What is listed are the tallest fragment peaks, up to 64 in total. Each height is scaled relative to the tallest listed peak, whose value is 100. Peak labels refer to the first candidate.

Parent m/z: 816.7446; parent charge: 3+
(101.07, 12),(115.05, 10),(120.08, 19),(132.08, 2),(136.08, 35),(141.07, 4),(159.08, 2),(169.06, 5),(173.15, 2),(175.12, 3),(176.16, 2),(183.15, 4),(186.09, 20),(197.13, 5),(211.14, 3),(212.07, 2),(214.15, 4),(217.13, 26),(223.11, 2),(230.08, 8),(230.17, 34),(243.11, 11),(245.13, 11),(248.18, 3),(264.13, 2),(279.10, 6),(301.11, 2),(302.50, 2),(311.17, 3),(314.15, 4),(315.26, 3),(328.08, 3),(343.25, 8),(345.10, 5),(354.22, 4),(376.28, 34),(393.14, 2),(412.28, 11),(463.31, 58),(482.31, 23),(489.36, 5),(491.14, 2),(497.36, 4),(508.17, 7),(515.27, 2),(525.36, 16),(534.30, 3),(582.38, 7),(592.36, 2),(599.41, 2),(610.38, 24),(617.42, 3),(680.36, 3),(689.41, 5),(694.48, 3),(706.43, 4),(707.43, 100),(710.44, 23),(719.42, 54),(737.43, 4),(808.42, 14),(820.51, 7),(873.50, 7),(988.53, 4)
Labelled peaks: 376.28 -> y1 +K(+229.16) | 463.31 -> y2 +S | 610.38 -> y3 +F | 707.43 -> y4 +P | 354.22 -> y4^2 | 820.51 -> y5 +L | 343.25 -> b1 +(+229.16)-L | 680.36 -> b4 +S(+79.97)LG | 808.42 -> b5 +Q | 592.36 -> y3-H2O | 689.41 -> y4-H2O | 412.28 -> b2-H3PO4 | 525.36 -> b3-H3PO4 | 582.38 -> b4-H3PO4 | 710.44 -> b5-H3PO4 | 873.50 -> b6-H3PO4 | 988.53 -> b7-H3PO4 | 315.26 -> a1 | 115.05 -> internal-GG | 183.15 -> internal-LP-CO | 186.09 -> internal-GQ | 211.14 -> internal-LP | 217.13 -> internal-PF-CO | 230.08 -> internal-DN | 243.11 -> internal-GGQ | 245.13 -> internal-PF | 279.10 -> internal-YD | 301.11 -> internal-NDA | 314.15 -> internal-AGGQ | 345.10 -> internal-DND | 393.14 -> internal-YDN | 508.17 -> internal-YDND | 101.07 -> immonium Q | 120.08 -> immonium F | 136.08 -> immonium Y | 230.17 -> cleaved tag
Candidate sequences:
1. (+229.16)-LS(+79.97)LGQYDNDAGGQLPFSK(+229.16) (99%)
Mods: a TMT 6/10/11-plex tag on the N-terminus, phosphorylation on S2 and a TMT 6/10/11-plex tag on K18
Monoisotopic mass: 2447.2140 Da
Precursor mass error: -0.8 ppm
Share of listed intensity explained: 78%
Backbone bonds with an ion: 8 of 17
Source protein: Tensin-3 (TNS3, Q68CZ2)
Residues: 775-792
Taxon: Homo sapiens
Observed mass: 2447.212 Da
Stretches of unproven order: S2-G4, Y6-Q13

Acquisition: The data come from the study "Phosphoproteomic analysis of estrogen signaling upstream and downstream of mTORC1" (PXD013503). The analysed material came from Homo sapiens. Experimental condition: strain: MCF-7; material: cells; mixed conditions: estrogen; estrogen plus rapamycin. The peptides were measured on Q Exactive.